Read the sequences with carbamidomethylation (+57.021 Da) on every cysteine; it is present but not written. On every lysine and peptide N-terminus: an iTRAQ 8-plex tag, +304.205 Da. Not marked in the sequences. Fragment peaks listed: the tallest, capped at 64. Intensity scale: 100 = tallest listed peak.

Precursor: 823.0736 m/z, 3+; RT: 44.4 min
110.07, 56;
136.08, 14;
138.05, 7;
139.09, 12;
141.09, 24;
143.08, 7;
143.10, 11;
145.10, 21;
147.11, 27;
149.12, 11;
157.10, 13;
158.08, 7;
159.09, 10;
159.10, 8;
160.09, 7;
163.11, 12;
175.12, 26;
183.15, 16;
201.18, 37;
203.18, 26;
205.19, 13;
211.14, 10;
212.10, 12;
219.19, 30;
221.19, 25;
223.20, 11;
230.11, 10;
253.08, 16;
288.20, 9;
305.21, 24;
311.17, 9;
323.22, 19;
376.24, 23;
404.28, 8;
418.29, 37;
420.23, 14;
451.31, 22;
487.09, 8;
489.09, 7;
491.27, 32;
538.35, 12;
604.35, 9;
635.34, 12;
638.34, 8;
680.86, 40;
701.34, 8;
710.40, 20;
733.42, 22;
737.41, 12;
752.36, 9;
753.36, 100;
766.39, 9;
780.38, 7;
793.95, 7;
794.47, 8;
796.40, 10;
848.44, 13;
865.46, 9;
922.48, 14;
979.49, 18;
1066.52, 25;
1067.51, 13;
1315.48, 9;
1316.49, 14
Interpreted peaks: 175.12 (y1 +R); 288.20 (y2 +L); 733.42 (y7); 848.44 (y8 +D); 979.49 (y9 +M); 1066.52 (y10 +S); 418.29 (b1 +I); 635.34 (b3 +GC); 766.39 (b4 +M); 865.46 (b5 +V); 922.48 (b6 +G); 701.34 (b11^2); 110.07 (imm(H))
Peptide call: IGCMVGVEGGHSMDSSLGTLR
Confidence in the match: high, 99%
Mods: only the fixed ones; Theoretical neutral mass: 2466.1972 Da; Bonds covered: 11 of 20; From protein: Dipeptidase (C7M84_020850, A0A3R7P503); Taxon: Penaeus vannamei; Measured neutral mass: 2466.199 Da; Residues whose order the peaks leave open: G2-C3, V7-H11, S15-T19

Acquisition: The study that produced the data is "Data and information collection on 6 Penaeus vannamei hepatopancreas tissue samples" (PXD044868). The sample under study is from Penaeus vannamei. Sample conditions: material: hepatopancreas; treatment: white spot syndrome virus infection; time: 12 h post infection. Proteins were cut into peptides with trypsin. Instrument = Q Exactive HF.